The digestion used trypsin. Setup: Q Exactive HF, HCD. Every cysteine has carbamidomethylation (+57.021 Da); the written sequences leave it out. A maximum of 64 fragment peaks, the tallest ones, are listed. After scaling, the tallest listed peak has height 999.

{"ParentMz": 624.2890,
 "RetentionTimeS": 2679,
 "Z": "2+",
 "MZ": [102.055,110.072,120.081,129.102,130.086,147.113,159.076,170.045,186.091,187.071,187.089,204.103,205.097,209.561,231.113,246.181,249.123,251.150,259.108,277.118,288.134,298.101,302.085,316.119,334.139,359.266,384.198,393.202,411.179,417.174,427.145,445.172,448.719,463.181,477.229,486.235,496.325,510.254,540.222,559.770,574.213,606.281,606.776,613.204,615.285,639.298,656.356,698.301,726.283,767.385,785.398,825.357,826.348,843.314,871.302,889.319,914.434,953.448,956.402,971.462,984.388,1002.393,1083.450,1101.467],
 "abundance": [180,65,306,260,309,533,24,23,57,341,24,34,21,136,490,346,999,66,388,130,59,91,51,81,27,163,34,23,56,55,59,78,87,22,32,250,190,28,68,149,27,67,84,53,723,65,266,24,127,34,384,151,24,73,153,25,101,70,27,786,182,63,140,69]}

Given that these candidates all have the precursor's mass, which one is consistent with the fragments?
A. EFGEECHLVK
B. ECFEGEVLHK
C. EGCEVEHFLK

EFGEECHLVK, labeled A.

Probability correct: 0.99
Fragment matches: 102.055 is a_1 | 110.072 is H immonium | 120.081 is F immonium | 129.102 is y_1-H2O | 130.086 is y_1-NH3 | 147.113 is y_1 | 159.076 is internal-GE-CO | 187.071 is internal-GE | 205.097 is internal-FG | 246.181 is y_2 | 249.123 is a_2 | 251.150 is internal-HL | 259.108 is b_2-H2O | 277.118 is b_2 | 334.139 is b_3 | 359.266 is y_3 | 384.198 is y_6-H2O²⁺ | 393.202 is y_6²⁺ | 411.179 is internal-CHL | 445.172 is b_4-H2O | 448.719 is y_7-H2O²⁺ | 463.181 is b_4 | 477.229 is y_8-H2O²⁺ | 486.235 is y_8²⁺ | 496.325 is y_4 | 540.222 is internal-ECHL | 559.770 is y_9²⁺ | 574.213 is b_5-H2O | 615.285 is parent-H2O²⁺ | 656.356 is y_5 | 767.385 is y_6-H2O | 785.398 is y_6 | 871.302 is b_7-H2O | 889.319 is b_7 | 914.434 is y_7 | 953.448 is y_8-H2O | 971.462 is y_8 | 984.388 is b_8-H2O | 1002.393 is b_8 | 1083.450 is b_9-H2O | 1101.467 is b_9